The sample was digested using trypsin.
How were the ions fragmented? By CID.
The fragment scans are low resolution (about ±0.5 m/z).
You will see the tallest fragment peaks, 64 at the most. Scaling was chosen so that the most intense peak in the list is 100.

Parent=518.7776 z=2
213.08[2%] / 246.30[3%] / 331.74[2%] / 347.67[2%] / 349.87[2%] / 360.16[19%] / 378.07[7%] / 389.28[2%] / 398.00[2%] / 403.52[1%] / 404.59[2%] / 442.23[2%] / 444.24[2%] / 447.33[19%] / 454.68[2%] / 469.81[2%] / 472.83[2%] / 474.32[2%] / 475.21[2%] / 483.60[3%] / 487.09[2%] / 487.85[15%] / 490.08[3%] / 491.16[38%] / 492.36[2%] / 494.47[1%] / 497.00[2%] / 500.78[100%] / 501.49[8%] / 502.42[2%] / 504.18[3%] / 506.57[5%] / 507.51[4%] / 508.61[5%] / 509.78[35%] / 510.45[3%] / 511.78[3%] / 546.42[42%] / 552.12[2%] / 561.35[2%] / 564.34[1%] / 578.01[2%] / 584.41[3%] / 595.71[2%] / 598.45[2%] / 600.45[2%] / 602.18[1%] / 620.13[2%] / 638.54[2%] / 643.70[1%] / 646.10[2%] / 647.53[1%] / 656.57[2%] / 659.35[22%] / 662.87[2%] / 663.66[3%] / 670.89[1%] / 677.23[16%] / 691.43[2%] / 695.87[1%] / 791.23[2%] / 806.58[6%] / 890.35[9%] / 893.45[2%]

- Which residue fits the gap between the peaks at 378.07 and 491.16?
  Gap of 113.09 observed, consistent with residue mass 113.08 for leucine or isoleucine (L/I).

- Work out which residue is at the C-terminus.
  Lysine [K].

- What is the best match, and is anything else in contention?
  [+42.0106]-TSFIWNVK (very high)

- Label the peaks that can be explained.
  360.16	y(3)
546.42	y(4)
659.35	y(5)
893.45	y(7)
447.33	y(7)²⁺
378.07	b(3)
491.16	b(4)
677.23	b(5)
890.35	b(7)
509.78	p-H2O²⁺

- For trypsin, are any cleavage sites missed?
  None present.

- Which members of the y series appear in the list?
  y3, y4, y5 and y7.

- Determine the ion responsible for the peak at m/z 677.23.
  Identity of m/z 677.23: b(5) - the first 5 residues (TSFIW), charge 1+.